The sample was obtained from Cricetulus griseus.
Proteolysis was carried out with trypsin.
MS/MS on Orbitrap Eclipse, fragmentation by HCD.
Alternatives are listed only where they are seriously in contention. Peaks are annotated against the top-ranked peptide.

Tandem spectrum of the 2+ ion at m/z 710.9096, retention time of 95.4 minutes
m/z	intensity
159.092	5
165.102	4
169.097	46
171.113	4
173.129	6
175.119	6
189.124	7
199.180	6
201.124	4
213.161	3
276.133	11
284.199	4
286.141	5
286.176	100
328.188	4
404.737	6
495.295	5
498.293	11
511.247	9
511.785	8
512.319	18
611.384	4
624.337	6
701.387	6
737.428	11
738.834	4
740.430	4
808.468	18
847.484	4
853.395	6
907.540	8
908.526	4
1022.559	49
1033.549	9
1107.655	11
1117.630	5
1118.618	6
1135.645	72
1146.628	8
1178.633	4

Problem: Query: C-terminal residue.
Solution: Residue: valine (V).

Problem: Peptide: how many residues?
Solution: It has 15 residues.

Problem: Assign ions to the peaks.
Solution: b2-NH3 (169.097), y2-H2O (171.113), y2 (189.124), AVD internal (286.141), y3 (286.176), VDL internal (328.188), b9²⁺ (404.737), b5-NH3 (495.295), b11²⁺ (511.785), b5 (512.319), b8 (737.428), b9 (808.468), b10 (907.540), b11 (1022.559), a12 (1107.655), b12-H2O (1117.630), b12-NH3 (1118.618), b12 (1135.645)

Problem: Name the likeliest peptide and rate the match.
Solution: KGVNLPGAAVDLPAV
Posterior probability: 99%

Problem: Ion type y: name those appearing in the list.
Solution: y2 and y3.

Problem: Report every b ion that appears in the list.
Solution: b5, b8, b9, b10, b11 and b12.